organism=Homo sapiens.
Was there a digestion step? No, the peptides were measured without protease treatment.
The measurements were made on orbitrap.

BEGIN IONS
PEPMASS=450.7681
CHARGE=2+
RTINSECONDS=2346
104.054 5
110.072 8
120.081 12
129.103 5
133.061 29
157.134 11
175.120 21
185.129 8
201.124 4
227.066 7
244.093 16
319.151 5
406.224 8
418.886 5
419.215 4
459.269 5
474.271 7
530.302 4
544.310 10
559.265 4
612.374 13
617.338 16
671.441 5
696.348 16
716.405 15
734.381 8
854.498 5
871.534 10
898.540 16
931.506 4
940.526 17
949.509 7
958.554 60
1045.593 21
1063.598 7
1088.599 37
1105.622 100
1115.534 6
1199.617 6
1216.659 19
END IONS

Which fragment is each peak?
y1 +R at 175.120, y4 +VAN at 459.269, y5 +A at 530.302, y6 +S at 617.338, y7 +V at 716.405, b2 +AI at 185.129, b7 at 612.374, a2 at 157.134

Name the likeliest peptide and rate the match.
AIVSAVANR (confidence 0.99)

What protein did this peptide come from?
DNA-directed RNA polymerase III subunit RPC3 (POLR3C, Q9BUI4), residues 250 to 258.

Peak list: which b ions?
b2 and b7.